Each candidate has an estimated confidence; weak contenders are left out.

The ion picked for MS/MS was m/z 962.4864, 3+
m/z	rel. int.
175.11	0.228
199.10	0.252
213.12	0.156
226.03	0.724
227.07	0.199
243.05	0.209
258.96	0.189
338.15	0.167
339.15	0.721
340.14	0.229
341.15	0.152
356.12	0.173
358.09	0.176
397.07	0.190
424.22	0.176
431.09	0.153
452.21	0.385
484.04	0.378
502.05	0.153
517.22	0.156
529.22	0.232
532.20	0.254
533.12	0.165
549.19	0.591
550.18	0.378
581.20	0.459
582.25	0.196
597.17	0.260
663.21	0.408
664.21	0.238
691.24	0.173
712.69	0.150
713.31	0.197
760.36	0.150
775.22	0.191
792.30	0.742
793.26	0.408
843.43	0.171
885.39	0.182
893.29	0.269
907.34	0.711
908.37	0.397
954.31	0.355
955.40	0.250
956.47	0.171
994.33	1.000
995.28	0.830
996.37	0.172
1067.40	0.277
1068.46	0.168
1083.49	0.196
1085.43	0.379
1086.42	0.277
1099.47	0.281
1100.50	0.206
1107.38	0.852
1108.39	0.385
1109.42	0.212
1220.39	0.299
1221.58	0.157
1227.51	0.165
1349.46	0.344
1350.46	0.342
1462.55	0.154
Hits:
1) IVEEPTSESIPQLIEILSDENPNYR 0.99
Formula: C126H201N31O46
Calculated mass: 2884.4342 Da
Error: +1.1 ppm
Share of listed intensity explained: 53%
Bond coverage: 15 of 24
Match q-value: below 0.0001
Taxon: Trichodesmium erythraeum
Observed mass: 2884.437 Da
Residues whose order the peaks leave open: I1-V2, E3-E8, S9-I10, P11-L13
Interpreted peaks:
  175.11 y1
  213.12 b2
  338.15 y2
  452.21 y3
  532.20 y4-NH3
  549.19 y4
  663.21 y5
  712.69 b13^2+
  775.22 y6-NH3
  792.30 y6
  793.26 y6 M+1
  843.43 y14-H2O^2+
  885.39 b8
  907.34 y7
  908.37 y7 M+1
  954.31 b9-H2O
  955.40 b9-H2O M+1
  994.33 y8
  1067.40 b10-H2O
  1068.46 b10-H2O M+1
  1085.43 b10
  1086.42 b10 M+1
  1107.38 y9
  1108.39 y9 M+1
  1220.39 y10
  1221.58 y10 M+1
  1349.46 y11
  1350.46 y11 M+1
  1462.55 y12

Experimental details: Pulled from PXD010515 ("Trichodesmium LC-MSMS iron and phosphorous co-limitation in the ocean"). Species: Trichodesmium erythraeum IMS101. Recorded for this sample: strain: IMS101. The protease used was trypsin. Spectra from Orbitrap Fusion. Expect fragment mass errors of up to 0.5 m/z.